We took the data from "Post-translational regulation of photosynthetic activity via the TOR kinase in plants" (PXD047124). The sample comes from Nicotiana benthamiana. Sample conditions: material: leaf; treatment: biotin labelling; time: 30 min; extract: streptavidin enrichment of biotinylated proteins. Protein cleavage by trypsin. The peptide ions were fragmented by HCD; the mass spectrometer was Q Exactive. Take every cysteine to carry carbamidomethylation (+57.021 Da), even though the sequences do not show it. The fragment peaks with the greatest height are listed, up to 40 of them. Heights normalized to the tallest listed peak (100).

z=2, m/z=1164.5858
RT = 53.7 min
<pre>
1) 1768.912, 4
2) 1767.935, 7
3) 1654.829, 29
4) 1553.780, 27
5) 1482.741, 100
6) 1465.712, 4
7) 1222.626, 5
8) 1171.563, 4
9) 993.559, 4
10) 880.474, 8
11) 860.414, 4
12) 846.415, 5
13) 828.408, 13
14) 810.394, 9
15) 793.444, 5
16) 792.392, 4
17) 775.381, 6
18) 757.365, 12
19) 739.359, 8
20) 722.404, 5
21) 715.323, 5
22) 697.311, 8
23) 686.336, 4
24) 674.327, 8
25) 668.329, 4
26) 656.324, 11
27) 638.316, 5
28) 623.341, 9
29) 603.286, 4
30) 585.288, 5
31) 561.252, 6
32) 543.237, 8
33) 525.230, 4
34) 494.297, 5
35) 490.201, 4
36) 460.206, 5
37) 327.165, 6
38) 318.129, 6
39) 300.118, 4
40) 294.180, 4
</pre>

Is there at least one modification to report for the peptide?
None.

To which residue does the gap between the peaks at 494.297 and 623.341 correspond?
The observed gap, 129.044, agrees with the residue mass of glutamate (E), 129.043.

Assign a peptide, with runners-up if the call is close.
AATTDTLTAPYNDISAVESLFK
Conf.: almost certain, 99%

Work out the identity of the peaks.
- y2, 294.18
- internal TTD-18, 300.12
- internal TTD, 318.13
- b4-18, 327.17
- b5, 460.21
- y4, 494.30
- b6-18, 543.24
- b6, 561.25
- y5, 623.34
- b7-18, 656.32
- b7, 674.33
- y6, 722.40
- b8-18, 757.37
- b8, 775.38
- y7, 793.44
- b9-18, 828.41
- b9, 846.42
- y8, 880.47
- y9, 993.56
- y11, 1222.63
- y13-17, 1465.71
- y13, 1482.74
- y14, 1553.78
- y15, 1654.83

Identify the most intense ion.
For m/z 1482.741, the assignment is y13: the last 13 residues (PYNDISAVESLFK), charge 1+.

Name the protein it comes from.
glutamate-1-semialdehyde 2,1-aminomutase (LOC104237424, A0A1U7XTS3, Nicotiana sylvestris), residues 224 to 245.

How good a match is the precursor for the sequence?
The calculated value is m/z 1164.5839, and the resulting error is +1.6 ppm.

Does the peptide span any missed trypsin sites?
Count: 0.